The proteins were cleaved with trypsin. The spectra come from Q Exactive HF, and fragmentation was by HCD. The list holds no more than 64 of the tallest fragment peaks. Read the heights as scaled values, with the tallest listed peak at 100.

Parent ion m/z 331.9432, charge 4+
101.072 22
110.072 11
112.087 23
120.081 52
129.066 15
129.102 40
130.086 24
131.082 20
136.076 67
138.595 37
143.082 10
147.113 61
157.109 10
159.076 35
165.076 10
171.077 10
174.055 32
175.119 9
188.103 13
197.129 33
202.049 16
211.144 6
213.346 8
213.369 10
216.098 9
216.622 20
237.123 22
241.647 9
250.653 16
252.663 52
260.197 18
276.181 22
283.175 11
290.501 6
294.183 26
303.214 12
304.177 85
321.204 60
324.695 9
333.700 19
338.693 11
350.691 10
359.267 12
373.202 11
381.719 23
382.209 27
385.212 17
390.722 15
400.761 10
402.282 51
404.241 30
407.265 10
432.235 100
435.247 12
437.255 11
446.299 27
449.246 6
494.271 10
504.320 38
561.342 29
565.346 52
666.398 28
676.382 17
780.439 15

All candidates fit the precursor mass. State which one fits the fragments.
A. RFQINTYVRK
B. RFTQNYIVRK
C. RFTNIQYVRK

RFQINTYVRK, candidate A. Matching the b and y ions to the spectrum gives 12 for A, 4 for B and 6 for C.

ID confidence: 99%
Fragment ions:
y1 147.113
y2 303.214
y3 402.282
y4 565.346
y4²⁺ 283.175
y5 666.398
y5²⁺ 333.700
y6 780.439
y6²⁺ 390.722
b2 304.177
b3 432.235
b3²⁺ 216.622
y1-H2O 129.102
y1-NH3 130.086
y5-H2O²⁺ 324.695
y6-H2O²⁺ 381.719
y6-NH3²⁺ 382.209
a2 276.181
a3 404.241
internal-NT-CO 188.103
internal-NT 216.098
imm(Q) 101.072
imm(R-NH3) 112.087
imm(F) 120.081
imm(Y) 136.076